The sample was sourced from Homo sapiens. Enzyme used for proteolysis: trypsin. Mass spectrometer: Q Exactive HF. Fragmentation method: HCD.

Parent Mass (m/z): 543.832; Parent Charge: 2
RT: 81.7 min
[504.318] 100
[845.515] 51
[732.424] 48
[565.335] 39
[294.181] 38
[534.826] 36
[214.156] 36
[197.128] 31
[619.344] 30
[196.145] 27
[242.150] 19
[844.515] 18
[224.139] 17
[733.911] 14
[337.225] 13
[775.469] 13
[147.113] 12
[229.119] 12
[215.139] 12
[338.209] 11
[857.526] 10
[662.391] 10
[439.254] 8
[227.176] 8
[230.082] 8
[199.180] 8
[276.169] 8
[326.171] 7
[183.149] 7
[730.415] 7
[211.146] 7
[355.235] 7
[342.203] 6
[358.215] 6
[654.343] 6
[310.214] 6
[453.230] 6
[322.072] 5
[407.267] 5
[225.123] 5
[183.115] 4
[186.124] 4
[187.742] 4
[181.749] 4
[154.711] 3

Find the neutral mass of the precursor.
1085.649 Da, where the mass equals 2 times (m/z − 1.00728).

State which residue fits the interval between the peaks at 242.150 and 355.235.
Gap: 113.085 | Match: leucine or isoleucine (L/I) | Residue mass: 113.084

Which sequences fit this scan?
QLILDPIFK
Match probability: 99%
Next best: none close

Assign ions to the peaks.
147.11 -> y1; 183.15 -> internal PI-CO; 199.18 -> internal LI-CO; 211.15 -> internal PI; 214.16 -> a2; 224.14 -> b2-H2O; 225.12 -> b2-NH3; 227.18 -> internal LI; 229.12 -> internal LD; 242.15 -> b2; 276.17 -> y2-H2O; 294.18 -> y2; 326.17 -> internal LDP; 337.23 -> b3-H2O; 338.21 -> b3-NH3; 342.20 -> internal ILD; 355.24 -> b3; 358.22 -> internal PIF; 407.27 -> y3; 439.25 -> internal ILDP; 504.32 -> y4; 534.83 -> prec-H2O²⁺; 565.34 -> b5-H2O; 619.34 -> y5; 662.39 -> b6-H2O; 732.42 -> y6; 775.47 -> b7-H2O; 845.52 -> y7

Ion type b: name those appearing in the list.
b2 and b3.